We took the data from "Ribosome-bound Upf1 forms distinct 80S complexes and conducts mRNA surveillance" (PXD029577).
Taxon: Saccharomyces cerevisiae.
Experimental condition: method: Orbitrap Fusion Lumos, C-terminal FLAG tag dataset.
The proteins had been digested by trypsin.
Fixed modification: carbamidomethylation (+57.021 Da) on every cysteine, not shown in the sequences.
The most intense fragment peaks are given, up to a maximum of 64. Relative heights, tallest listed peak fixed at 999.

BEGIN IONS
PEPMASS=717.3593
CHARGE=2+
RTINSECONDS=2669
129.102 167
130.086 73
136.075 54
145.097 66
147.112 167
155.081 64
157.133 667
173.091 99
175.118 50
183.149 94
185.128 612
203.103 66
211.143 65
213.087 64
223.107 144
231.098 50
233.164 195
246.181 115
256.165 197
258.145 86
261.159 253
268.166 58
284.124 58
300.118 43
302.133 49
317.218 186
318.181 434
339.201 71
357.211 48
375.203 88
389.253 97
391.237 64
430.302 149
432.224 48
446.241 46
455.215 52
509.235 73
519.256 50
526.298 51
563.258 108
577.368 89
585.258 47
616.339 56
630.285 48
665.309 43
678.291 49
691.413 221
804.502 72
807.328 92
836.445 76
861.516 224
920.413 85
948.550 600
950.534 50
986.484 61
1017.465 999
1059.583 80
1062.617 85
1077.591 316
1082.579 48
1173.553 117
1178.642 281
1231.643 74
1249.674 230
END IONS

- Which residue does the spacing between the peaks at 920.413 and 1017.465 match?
  A difference of 97.052 is observed; it matches proline (P), residue mass 97.053.

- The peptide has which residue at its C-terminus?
  Arginine [R].

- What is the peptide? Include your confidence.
  1) IFGVPLEDVCER - 0.99

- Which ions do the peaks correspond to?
  y1 175.12 | a2 233.16 | b2 261.16 | b3 318.18 | internal-PLED 455.22 | y8++ 509.24 | y4 563.26 | y5 678.29 | y6 807.33 | y7 920.41 | y8 1017.47 | y10 1173.55
Probable second peptide in the scan: ALATESGINFLAVK/2 at m/z 717.40, with y1 147.11 | b2 185.13 | y2 246.18 | b3 256.17 | y3 317.22 | b4 357.21 | y4 430.30 | y5 577.37 | y6 691.41 | y7 804.50 | y8 861.52 | y9 948.55 | y10 1077.59 | y11 1178.64 | y12 1249.67